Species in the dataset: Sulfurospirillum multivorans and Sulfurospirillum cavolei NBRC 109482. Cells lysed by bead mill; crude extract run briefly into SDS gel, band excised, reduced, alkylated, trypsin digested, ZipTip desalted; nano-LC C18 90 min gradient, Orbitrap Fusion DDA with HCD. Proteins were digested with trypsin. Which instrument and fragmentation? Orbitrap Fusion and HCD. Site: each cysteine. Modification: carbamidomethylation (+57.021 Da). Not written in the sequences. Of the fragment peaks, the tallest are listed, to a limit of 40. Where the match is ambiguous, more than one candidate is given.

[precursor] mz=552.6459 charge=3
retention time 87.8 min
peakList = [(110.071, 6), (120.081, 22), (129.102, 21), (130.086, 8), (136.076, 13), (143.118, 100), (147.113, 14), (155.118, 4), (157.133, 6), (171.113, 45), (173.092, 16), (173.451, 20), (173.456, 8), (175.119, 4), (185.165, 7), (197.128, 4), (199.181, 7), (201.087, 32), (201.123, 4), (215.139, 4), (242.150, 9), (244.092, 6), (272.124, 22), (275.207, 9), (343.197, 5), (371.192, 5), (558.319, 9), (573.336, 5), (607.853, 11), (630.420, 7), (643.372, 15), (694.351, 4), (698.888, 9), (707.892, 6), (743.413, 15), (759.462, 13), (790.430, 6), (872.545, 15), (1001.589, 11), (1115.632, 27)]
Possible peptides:
* GLAEAVNELEELLKK: 0.99
Modified residues: none | Precursor mass error: +1.0 ppm | Backbone bonds with an ion: 11 of 14 | Source protein: Fumarate reductase flavoprotein subunit (frdA, A0AA86AJI6) | Protein positions: 491-505 | Taxon: Sulfurospirillum multivorans
Fragment ions:
129.10,y1-H2O
130.09,y1-NH3
143.12,a2
147.11,y1
171.11,b2
173.09,int. AE-CO
201.09,int. AE
242.15,b3
244.09,int. NE
272.12,int. AEA
275.21,y2
343.20,a4
371.19,b4
558.32,y9++
607.85,y10++
630.42,y5
643.37,y11++
698.89,y12-H2O++
707.89,y12++
743.41,y13++
759.46,y6
872.55,y7
1001.59,y8
1115.63,y9